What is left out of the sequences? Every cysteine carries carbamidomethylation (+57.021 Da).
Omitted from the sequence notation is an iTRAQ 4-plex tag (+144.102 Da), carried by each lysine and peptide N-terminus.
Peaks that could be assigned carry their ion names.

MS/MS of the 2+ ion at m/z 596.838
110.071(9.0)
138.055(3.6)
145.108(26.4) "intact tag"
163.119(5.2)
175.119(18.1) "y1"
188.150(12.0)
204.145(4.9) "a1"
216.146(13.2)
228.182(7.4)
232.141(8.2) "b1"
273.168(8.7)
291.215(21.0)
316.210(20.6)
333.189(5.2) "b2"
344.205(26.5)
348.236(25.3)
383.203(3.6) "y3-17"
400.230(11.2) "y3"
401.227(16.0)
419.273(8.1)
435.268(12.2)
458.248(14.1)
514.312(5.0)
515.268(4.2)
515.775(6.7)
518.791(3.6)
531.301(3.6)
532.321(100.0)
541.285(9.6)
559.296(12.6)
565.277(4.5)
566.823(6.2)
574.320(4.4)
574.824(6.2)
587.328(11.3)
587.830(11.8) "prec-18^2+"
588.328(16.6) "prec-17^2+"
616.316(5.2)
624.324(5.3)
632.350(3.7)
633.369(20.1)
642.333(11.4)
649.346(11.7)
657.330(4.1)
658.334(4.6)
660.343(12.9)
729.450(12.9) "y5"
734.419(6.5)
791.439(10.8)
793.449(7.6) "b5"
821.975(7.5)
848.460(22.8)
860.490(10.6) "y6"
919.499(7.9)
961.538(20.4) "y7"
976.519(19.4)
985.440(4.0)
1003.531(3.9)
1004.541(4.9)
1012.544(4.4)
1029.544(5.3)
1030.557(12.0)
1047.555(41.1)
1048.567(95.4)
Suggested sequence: STMGKPQR - 99%
Modifications: only the fixed ones; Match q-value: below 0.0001; Source protein: Large ribosomal subunit protein uL1 (Rpl10a, P53026); Organism: Mus musculus; Order not fixed by the main ion series: G4-K5, P6-Q7

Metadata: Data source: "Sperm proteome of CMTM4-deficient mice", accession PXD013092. The sample is from Mus musculus. Recorded for this sample: material: sperm; itraq mix: Cmtm4 knockout and wild type. Proteins were digested with trypsin. Which instrument? Q Exactive.